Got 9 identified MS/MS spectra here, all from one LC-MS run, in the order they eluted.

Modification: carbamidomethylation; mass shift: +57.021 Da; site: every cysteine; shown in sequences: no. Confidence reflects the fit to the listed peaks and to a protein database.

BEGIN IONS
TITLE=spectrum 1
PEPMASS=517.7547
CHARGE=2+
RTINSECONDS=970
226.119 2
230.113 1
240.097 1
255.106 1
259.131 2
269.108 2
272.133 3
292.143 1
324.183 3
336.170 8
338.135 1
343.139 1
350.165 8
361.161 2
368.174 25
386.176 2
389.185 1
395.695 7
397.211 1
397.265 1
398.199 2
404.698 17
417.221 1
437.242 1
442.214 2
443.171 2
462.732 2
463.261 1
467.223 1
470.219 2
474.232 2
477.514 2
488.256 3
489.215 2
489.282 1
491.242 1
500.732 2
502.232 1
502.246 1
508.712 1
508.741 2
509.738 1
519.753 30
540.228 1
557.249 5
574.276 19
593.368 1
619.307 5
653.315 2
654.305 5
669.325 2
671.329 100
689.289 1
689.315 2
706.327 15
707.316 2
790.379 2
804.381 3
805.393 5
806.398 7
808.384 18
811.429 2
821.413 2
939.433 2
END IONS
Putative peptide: TQVSMAANGR 0.99
Explained intensity: 10%; Bond coverage: 5 of 9
Annotation: y7 (706.327), y8 (805.393), y6 (619.307), y5 (488.256), b4-H2O (398.199), p-H2O++ (508.741), internal VSMA (389.185), y4 (417.221), b2 (230.113)

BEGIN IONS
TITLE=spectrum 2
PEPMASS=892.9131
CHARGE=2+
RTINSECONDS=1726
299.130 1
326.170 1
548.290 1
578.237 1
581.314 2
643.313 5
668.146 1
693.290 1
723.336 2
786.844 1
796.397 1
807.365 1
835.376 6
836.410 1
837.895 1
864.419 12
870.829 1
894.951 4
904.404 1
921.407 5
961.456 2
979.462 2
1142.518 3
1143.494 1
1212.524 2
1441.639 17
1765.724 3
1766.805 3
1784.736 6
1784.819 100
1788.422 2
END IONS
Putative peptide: LTEPMAYDPADDRYK 0.90
Explained intensity: 78%; Bond coverage: 5 of 14
Annotation: p (1784.819), y12 (1441.639), y7 (864.419), b6 (643.313), b8 (921.407), y9 (1142.518), y4 (581.314), y8 (979.462), y8-H2O (961.456), b3-H2O (326.170)

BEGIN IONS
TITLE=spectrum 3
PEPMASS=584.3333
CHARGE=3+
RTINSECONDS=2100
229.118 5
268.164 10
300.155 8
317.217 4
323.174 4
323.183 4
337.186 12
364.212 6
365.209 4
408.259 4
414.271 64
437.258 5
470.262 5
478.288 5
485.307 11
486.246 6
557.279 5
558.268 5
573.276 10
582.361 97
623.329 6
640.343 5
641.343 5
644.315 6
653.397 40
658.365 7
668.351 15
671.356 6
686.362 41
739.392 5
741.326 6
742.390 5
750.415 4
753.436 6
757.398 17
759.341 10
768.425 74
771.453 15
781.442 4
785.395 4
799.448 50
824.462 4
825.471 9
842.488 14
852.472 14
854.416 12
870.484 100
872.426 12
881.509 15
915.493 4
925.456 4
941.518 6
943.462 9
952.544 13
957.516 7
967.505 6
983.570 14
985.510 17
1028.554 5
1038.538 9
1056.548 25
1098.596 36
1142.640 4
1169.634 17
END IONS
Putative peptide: KGHYSLLAIDAPAPAVK 0.99
Explained intensity: 73%; Bond coverage: 12 of 16
Annotation: b8 (870.484), y6 (582.361), y8 (768.425), y4 (414.271), b7 (799.448), b6 (686.362), y7 (653.397), b10 (1098.596), b11 (1169.634), a7 (771.453), b6-H2O (668.351), y9 (881.509), b9 (983.570), a8 (842.488), b8-H2O (852.472), y10 (952.544), internal APAP (337.186), y5 (485.307), b5 (573.276), internal PAV (268.164), internal AID (300.155), a6 (658.365), b4 (486.246), internal ID (229.118), y8-H2O (750.415), b7-H2O (781.442), y3 (317.217), b3 (323.183)

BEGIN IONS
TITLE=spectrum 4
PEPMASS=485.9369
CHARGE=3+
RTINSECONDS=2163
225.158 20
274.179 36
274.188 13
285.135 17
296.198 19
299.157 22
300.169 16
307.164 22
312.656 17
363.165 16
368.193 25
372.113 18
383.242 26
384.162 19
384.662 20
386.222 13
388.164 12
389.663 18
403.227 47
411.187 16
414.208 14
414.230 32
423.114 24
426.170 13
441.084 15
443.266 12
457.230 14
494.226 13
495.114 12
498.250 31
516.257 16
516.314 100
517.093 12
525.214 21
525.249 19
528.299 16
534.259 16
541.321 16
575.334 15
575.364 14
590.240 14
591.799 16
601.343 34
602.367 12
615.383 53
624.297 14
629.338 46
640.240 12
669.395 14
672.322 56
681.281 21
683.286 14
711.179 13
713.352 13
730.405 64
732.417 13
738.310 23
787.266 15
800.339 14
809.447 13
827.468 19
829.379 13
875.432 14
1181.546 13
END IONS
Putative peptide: LKGSGWPDVIEVR 0.99
Explained intensity: 35%; Bond coverage: 7 of 12
Annotation: y4 (516.314), y6 (730.405), y5 (615.383), y3 (403.227), b6 (629.338), a6 (601.343), y7++ (414.230), b2-NH3 (225.158), y7 (827.468), internal DVIE (457.230), y7-H2O (809.447), y2 (274.188), b5 (443.266), internal GSGW (388.164)

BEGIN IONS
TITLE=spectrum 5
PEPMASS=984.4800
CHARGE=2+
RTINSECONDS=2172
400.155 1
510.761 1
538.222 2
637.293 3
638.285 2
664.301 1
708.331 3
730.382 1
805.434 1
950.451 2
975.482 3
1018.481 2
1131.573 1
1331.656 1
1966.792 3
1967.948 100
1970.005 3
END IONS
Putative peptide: HEAAEVAELSPGIAEAMSR 0.90
Explained intensity: 90%; Bond coverage: 6 of 18
Annotation: p (1967.948), b7 (708.331), b6 (637.293), p-H2O++ (975.482), b5 (538.222), y10 (1018.481), b9 (950.451), y13 (1331.656), y6 (664.301), y11 (1131.573)

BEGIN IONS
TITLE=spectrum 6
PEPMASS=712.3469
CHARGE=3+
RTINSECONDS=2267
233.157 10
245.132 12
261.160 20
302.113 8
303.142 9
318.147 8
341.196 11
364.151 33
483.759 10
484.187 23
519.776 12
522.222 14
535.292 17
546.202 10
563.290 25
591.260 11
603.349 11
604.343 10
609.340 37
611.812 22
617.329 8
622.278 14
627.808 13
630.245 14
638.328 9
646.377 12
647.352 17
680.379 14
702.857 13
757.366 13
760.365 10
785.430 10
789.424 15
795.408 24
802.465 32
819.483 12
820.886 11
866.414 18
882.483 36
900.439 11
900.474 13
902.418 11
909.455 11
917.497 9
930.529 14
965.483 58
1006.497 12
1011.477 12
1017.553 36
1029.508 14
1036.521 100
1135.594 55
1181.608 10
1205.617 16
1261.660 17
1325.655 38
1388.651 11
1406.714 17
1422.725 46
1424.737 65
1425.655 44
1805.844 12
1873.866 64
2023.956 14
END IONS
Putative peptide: LFAYEWAEGGEPHIM[Oxidation]AVAK 0.90
Explained intensity: 15%; Bond coverage: 10 of 18
Annotation: y13 (1325.655), y8 (882.483), y11++ (563.290), b2 (261.160), y5 (535.292), y12++ (627.808), y18++ (1011.477), y16++ (902.418), y15++ (820.886), y7 (785.430)

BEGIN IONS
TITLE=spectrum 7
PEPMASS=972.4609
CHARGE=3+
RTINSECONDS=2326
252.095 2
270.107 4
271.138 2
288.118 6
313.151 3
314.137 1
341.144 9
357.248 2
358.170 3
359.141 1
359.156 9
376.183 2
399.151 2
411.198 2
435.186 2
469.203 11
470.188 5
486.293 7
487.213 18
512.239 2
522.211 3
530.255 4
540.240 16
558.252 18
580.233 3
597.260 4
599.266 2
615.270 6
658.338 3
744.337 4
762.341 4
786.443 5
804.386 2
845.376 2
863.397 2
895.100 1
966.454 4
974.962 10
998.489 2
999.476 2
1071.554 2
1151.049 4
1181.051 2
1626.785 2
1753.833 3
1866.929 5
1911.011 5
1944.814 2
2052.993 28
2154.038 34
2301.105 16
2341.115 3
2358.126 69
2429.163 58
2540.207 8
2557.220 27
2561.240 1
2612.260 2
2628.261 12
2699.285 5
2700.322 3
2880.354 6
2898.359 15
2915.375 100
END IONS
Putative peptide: ESAAQAGFTGEIQSLTSGCAYKGDEPIK 0.99
Explained intensity: 87%; Bond coverage: 15 of 27
Annotation: p (2915.375), y22 (2358.126), y23 (2429.163), y20 (2154.038), y19 (2052.993), y24 (2557.220), b6 (558.252), b5 (487.213), b6-H2O (540.240), y21 (2301.105), y25 (2628.261), b5-H2O (469.203), b4-H2O (341.144), b4 (359.156), y24-NH3 (2540.207), y4 (486.293), b3 (288.118), b7 (615.270), y7 (786.443), y17 (1866.929), y26 (2699.285), b5-NH3 (470.188), b7-H2O (597.260), b3-H2O (270.107), b8 (762.341), y21++ (1151.049), p-H2O+++ (966.454), b8-H2O (744.337), a6 (530.255), y16 (1753.833), y6 (658.338), internal SAAQ (358.170), y22-NH3 (2341.115), b9-H2O (845.376), internal GDEP (399.151), y15-H2O++ (804.386), internal AAQ (271.138), b9 (863.397), y18++ (998.489), y3 (357.248), internal FTGE (435.186)

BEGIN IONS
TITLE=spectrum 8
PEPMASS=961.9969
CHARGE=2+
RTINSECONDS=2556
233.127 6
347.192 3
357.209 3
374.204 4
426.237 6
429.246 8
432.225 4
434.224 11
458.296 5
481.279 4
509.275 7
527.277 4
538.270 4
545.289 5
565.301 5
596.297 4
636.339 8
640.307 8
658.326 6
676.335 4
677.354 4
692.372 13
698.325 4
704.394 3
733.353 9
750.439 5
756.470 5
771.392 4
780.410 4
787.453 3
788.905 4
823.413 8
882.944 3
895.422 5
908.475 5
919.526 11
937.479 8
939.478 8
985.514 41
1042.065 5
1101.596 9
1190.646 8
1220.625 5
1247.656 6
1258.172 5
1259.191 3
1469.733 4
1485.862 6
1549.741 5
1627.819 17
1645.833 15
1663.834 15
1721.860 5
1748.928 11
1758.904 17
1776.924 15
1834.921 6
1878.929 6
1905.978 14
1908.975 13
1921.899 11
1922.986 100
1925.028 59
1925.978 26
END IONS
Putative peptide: VGLSSTMGPGFKVDISSIGA 0.90
Explained intensity: 41%; Bond coverage: 8 of 19
Annotation: p (1922.986), b18-H2O (1758.904), b17-H2O (1645.833), b17 (1663.834), b18 (1776.924), a18 (1748.928), y5 (434.224), b8 (733.353), y12 (1190.646), b17-H2O++ (823.413), b7-H2O (658.326), b5-H2O (426.237), y13 (1247.656), y16-NH3 (1549.741), b6 (545.289), b19-H2O++ (908.475), b16++ (788.905), b6-H2O (527.277), b7 (676.335), y4 (347.192), b4 (357.209)

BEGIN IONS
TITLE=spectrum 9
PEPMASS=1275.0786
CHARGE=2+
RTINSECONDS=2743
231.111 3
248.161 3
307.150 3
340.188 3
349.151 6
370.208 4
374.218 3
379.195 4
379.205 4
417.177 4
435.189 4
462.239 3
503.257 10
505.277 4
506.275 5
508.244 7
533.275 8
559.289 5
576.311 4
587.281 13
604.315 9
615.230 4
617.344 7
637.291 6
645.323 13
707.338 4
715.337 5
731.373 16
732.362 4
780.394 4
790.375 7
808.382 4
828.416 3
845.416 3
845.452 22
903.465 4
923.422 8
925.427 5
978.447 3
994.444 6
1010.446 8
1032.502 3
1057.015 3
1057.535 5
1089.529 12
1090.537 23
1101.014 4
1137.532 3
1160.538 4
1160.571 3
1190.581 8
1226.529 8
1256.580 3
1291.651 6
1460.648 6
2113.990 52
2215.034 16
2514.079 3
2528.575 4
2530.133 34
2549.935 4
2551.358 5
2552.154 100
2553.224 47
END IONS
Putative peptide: YNALAAQLGEEYTDELMEEMTK 0.99
Explained intensity: 20%; Bond coverage: 13 of 21
Annotation: b8 (845.452), b6-NH3 (587.281), b6 (604.315), y8 (1010.446), b5 (533.275), y10 (1226.529), y4 (508.244), y5 (637.291), b3 (349.151), b7-NH3 (715.337), y3 (379.205), y19++ (1101.014), a5 (505.277), b7 (732.362), b8-NH3 (828.416), b4 (462.239), y2 (248.161), b11 (1160.571)
Probably mixed in: EGFTPLYDAFDTTPFNDIEGAAR, 2+, precursor 1274.09. Ions: y4 (374.218), b4 (435.189), y5 (503.257), b6 (645.323), y7 (731.373), y8 (845.416), b8 (923.422), y10 (1089.529), y11 (1190.581)

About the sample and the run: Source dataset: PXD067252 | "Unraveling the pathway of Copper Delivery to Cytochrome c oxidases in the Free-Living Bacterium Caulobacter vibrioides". The sample derives from Caulobacter vibrioides NA1000. The study examines how Caulobacter vibrioides delivers copper to its aa3-type and cbb3-type cytochrome c oxidases, including the roles of the FixI ATPase, the PccA chaperone, CtaG and the outer membrane receptor TccA. Label-free proteomics compared whole-cell proteomes of wild type and Cu-trafficking or oxidase mutants, and of cells grown aerobically or microaerobically in PYE medium. Sample details: strain: NA1000; material: whole cells. Protease: trypsin. Spectra were acquired on timsTOF Pro.